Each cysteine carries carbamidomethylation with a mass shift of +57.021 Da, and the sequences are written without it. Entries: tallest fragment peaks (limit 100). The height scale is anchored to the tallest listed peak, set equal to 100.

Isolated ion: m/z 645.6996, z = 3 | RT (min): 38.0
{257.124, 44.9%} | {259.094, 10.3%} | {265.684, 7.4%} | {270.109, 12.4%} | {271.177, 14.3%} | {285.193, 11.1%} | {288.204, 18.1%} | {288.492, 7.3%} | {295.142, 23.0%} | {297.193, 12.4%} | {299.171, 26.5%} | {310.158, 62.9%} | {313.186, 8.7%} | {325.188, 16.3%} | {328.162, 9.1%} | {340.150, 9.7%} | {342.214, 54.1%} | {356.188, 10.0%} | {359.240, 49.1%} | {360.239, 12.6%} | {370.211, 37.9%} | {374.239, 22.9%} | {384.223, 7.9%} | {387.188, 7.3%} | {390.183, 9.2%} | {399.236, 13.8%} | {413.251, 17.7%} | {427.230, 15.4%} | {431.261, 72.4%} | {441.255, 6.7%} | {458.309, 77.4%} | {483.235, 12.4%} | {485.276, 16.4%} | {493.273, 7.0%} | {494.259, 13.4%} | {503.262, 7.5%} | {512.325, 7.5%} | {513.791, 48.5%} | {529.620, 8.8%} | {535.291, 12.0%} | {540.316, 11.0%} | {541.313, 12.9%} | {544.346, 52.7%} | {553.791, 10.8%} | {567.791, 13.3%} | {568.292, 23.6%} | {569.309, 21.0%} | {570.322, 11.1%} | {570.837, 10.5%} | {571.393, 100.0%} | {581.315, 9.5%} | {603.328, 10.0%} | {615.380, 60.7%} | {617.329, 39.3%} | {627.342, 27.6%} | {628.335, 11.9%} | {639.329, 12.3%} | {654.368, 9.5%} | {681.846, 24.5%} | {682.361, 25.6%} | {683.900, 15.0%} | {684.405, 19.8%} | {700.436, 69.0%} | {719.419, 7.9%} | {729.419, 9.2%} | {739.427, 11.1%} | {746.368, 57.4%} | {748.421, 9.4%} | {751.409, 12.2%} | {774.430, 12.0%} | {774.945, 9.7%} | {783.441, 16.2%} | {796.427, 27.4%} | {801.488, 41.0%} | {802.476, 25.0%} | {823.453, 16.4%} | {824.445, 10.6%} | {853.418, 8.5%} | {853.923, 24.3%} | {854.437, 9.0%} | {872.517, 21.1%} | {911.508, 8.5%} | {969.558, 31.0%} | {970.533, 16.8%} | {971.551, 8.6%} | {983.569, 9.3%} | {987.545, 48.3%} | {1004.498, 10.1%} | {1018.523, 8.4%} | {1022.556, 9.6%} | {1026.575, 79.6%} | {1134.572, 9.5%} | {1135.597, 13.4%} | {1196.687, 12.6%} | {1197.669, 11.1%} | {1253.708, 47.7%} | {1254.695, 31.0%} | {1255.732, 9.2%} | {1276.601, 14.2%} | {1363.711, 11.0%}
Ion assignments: 1026.575: y9, 431.261: y5, 615.380: y7, 342.214: a5, 544.346: y6, 513.791: y9++, 1253.708: y12, 257.124: b4, 370.211: b5, 969.558: y8, 796.427: b11, 299.171: AGGL internal, 374.239: y4, 569.309: b8, 684.405: y13++ isotope, 485.276: y8++, 783.441: y16++, 683.900: y13++, 1196.687: y11, 483.235: GK[+226.0776]A internal, 739.427: y15-NH3++, 774.945: y16-NH3++, 313.186: LAGA internal, 719.419: y14++
Candidate peptides:
  AAGGLAGALGGIGK[+226.0776]ALGGIGK | 0.45
  AAGGIAGALGGIGK[+226.0776]ALGGIGK | 0.45
Neutral mass: 1934.077 Da

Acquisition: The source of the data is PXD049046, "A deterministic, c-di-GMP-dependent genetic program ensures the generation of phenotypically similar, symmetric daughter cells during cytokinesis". Organism of origin: Myxococcus xanthus. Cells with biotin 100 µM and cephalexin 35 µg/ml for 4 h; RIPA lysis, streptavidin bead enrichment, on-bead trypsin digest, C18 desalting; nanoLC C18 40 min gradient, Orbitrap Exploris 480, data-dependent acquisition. Recorded for this sample: material: cells; treatment: biotin 100 µM and cephalexin 35 µg/ml; time: 4 h; medium: 1% CTT liquid medium; extract: streptavidin enrichment of biotinylated proteins, on-bead tryptic digest. The proteins had been digested by trypsin. Instrument = Orbitrap Exploris 480; fragmentation = HCD.